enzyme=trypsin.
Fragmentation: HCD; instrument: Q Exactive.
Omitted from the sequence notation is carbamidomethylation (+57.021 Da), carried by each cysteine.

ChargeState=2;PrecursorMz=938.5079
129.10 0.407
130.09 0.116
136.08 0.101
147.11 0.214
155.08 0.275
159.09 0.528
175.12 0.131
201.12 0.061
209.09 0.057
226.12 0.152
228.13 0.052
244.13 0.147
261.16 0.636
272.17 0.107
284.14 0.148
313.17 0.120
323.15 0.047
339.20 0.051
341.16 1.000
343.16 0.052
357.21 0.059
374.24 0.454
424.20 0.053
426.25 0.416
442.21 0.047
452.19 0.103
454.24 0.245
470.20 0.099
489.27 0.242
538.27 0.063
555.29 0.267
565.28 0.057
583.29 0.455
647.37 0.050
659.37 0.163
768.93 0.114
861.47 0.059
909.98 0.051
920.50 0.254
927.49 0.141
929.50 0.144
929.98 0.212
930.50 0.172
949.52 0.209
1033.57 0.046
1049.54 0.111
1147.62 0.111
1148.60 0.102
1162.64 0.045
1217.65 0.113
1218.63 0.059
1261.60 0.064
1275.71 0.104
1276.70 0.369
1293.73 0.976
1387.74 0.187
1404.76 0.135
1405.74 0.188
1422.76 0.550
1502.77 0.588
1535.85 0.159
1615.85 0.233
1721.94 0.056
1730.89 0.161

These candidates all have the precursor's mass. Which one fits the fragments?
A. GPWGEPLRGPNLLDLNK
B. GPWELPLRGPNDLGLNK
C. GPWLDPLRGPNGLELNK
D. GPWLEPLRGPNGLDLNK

Candidate D. Count the b and y ions that match: 13 for A, 19 for B, 13 for C and 21 for D.

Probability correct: 0.99
Fragment annotation:
  341.16 b3
  1293.73 y12
  261.16 y2
  1502.77 b14
  1422.76 y13
  159.09 immonium W
  583.29 b5
  374.24 y3
  426.25 a4
  129.10 y1-H2O
  1276.70 y12-NH3
  155.08 b2
  555.29 a5
  454.24 b4
  489.27 y4
  1615.85 b15
  147.11 y1
  929.98 parent-NH3^2+
  949.52 b8
  1405.74 y13-NH3
  1387.74 b13
  659.37 y6
  1535.85 y14
  284.14 int(PW)
  244.13 y2-NH3
  929.50 parent-H2O^2+
  927.49 y9
  1404.76 y13-H2O
  313.17 a3
  130.09 y1-NH3
  1217.65 b11
  1275.71 y12-H2O
  357.21 y3-NH3
  861.47 y15^2+
  565.28 b5-H2O
  1721.94 y15
  343.16 int(DLN)
  228.13 int(LN)
  647.37 y12^2+
  323.15 b3-H2O